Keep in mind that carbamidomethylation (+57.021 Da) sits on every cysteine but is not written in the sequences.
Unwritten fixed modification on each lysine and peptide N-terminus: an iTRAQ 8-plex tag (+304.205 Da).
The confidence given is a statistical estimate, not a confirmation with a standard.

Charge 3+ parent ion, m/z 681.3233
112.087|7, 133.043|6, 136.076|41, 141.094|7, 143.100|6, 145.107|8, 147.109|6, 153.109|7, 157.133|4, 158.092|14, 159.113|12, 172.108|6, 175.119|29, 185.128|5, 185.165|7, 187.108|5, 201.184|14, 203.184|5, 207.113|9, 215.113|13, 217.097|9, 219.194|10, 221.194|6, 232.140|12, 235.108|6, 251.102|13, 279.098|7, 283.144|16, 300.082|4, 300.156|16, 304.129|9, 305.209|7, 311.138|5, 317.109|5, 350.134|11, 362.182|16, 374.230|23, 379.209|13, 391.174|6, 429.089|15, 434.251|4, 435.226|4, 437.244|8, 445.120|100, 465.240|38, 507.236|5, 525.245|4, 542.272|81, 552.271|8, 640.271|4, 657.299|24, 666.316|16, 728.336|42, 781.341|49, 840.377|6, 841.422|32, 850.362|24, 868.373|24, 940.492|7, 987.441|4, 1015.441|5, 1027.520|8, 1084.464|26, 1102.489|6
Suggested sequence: CSNDSFSVIADYFGR (99%)
Molecular formula: C82[13C]7H132N23[15N]O29S
Share of listed intensity explained: 74%
Measured neutral mass: 2040.948 Da
Marked peaks:
| m/z | ion |
|---|---|
| 112.087 | immonium R-NH3 |
| 133.043 | immonium C(cam) |
| 136.076 | immonium Y |
| 157.133 | int(IA-CO) |
| 158.092 | y1-NH3 |
| 159.113 | int(SV-CO) |
| 175.119 | y1 |
| 185.128 | int(IA) |
| 187.108 | int(SV) |
| 207.113 | int(SF-CO) |
| 215.113 | y2-NH3 |
| 217.097 | int(SF-H2O) |
| 232.140 | y2 |
| 235.108 | int(SF) |
| 251.102 | int(DY-CO) |
| 279.098 | int(DY) |
| 283.144 | int(YF-CO) |
| 300.156 | int(IAD) |
| 305.209 | tag ion |
| 311.138 | int(YF) |
| 317.109 | int(SND) |
| 350.134 | int(DSF) |
| 362.182 | y3-NH3 |
| 379.209 | y3 |
| 437.244 | a1 |
| 465.240 | b1 |
| 525.245 | y4-NH3 |
| 542.272 | y4 |
| 552.271 | b2 |
| 640.271 | y5-NH3 |
| 657.299 | y5 |
| 666.316 | b3 |
| 728.336 | y6 |
| 781.341 | b4 |
| 840.377 | a5 |
| 841.422 | y7 |
| 850.362 | b5-H2O |
| 868.373 | b5 |
| 940.492 | y8 |
| 987.441 | a6 |
| 1015.441 | b6 |
| 1027.520 | y9 |
| 1084.464 | b7-H2O |
| 1102.489 | b7 |

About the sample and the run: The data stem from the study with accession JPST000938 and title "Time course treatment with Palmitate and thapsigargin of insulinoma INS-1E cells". The sample was obtained from Rattus rattus. Sample conditions: material: INS-1E insulinoma cells; strain: INS-1E. The digesting enzyme was trypsin. How were the spectra acquired? On LTQ Orbitrap Velos, using HCD.